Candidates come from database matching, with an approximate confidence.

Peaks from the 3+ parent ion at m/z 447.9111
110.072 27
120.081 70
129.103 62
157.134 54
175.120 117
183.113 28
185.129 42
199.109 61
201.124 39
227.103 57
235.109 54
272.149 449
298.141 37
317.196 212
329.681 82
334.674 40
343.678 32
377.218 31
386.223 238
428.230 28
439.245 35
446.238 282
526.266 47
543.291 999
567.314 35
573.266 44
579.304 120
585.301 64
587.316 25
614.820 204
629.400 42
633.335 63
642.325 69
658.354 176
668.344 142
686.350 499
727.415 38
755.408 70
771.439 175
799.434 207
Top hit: LAERDTLPEAAR
Certainty: very high, 99%
PTMs: none
Molecular formula: C56H96N18O20
Explained intensity: 79%
Backbone bonds with an ion: 8 of 11
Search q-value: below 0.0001
Protein's organism: Nitratidesulfovibrio vulgaris
Measured neutral mass: 1340.711 Da
Order taken from the database: E3-D5
Peaks accounted for: 157.134 a2, 175.120 y1, 185.129 b2, 199.109 PE-28 internal, 227.103 PE internal, 272.149 y5^2, 298.141 PEA internal, 317.196 y3, 334.674 b6-18^2, 343.678 b6^2, 428.230 y4-18, 446.238 y4, 526.266 y5-17, 543.291 y5, 579.304 y10^2, 585.301 b5, 614.820 y11^2, 658.354 a6, 668.344 b6-18, 686.350 b6, 771.439 a7, 799.434 b7

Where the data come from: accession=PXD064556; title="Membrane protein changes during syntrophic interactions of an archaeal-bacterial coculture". Species in the dataset: Nitratidesulfovibrio vulgaris str. Hildenborough and Methanococcus maripaludis S2. Experimental condition: material: whole cells; medium: CCMA medium, anaerobic, 37 °C; time: stationary phase. Digest: trypsin. The spectra come from Orbitrap Exploris 480, and fragmentation was by HCD.